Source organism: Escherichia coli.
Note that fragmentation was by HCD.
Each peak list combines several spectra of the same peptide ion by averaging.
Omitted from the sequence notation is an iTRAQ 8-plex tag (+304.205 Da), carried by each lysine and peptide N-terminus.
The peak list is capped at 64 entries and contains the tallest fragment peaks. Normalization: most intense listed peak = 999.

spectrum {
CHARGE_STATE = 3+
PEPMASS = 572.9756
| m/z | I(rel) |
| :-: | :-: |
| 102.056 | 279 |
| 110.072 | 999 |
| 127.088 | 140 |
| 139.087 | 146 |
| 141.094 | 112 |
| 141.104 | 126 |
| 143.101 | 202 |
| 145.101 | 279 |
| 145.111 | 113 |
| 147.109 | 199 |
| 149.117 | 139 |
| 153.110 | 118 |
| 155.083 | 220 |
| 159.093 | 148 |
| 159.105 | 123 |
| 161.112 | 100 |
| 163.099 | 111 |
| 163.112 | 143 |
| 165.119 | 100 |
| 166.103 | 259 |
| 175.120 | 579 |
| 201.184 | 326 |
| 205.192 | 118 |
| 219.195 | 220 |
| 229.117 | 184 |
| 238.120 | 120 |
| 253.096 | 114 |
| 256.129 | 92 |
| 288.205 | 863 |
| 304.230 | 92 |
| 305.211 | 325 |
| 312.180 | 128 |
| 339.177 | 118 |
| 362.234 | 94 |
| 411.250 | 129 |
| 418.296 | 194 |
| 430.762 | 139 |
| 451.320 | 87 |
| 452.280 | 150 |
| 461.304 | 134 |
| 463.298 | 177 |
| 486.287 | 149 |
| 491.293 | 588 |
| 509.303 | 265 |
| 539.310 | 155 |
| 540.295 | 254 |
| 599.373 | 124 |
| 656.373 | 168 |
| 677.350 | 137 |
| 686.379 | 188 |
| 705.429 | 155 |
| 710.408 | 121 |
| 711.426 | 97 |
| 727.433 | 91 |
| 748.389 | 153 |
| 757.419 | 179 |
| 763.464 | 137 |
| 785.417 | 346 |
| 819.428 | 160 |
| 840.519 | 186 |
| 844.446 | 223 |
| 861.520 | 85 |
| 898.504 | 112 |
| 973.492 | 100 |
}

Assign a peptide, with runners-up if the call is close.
{"FGFELAAHHDLR": "near certain"}

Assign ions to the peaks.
{"110.07": "Imm-H", "288.21": "y(2)", "491.29": "b(2)-18", "175.12": "y(1)", "785.42": "b(4)", "305.21": "cleaved tag", "102.06": "Imm-E", "509.30": "b(2)", "540.30": "y(4)", "757.42": "a(4)", "656.37": "b(3)", "819.43": "y(7)", "748.39": "y(6)", "452.28": "b(1)", "677.35": "y(5)", "339.18": "y(5)^2", "898.50": "b(5)"}

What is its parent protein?
Uncharacterized N-acetyltransferase YhbS (yhbS, P63417), residues 120 to 131.

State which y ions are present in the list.
y1, y2, y4, y5, y6 and y7.